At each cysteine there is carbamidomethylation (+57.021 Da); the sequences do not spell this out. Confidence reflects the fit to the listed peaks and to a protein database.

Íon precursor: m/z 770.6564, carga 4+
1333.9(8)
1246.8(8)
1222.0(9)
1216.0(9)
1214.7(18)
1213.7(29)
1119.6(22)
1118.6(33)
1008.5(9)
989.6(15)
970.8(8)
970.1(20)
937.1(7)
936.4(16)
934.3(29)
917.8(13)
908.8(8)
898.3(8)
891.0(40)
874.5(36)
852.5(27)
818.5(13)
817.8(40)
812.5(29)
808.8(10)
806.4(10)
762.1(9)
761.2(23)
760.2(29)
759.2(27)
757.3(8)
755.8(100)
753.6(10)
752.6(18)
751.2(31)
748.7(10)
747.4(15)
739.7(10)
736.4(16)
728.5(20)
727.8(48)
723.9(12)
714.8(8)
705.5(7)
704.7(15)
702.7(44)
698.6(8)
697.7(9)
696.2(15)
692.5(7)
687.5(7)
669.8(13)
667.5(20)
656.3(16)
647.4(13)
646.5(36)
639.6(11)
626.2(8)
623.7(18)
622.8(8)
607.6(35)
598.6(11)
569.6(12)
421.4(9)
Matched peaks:
- 891.0: y23^3
- 817.8: b14^2
- 874.5: y7
- 646.5: y5
- 607.6: b10^2
- 1118.6: y9
- 1213.7: b10
- 934.3: y16^2
- 852.5: y22^3
- 1119.6: y9 iso1
- 667.5: y11^2
- 1214.7: b10 iso1
- 736.4: b19^3
- 704.7: b12^2
- 989.6: y8
- 917.8: b16^2
- 647.4: y5 iso1
- 908.8: b16-H2O^2
- 1246.8: y10
- 1333.9: y11
Likeliest peptide: (+43.01)-ETHDTVIRFAPPLIISKEDLDWAIEK (25%)

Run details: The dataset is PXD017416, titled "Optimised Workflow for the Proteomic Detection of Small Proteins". Source species: Bacillus subtilis subsp. subtilis str. 168. Recorded for this sample: strain: 168 trp+; material: cells; extract: Lys-C digest; method: LTQ Orbitrap Elite, CID. Fragmentation was carried out by CID. Fragments were measured at unit resolution, so match them within 0.5 m/z.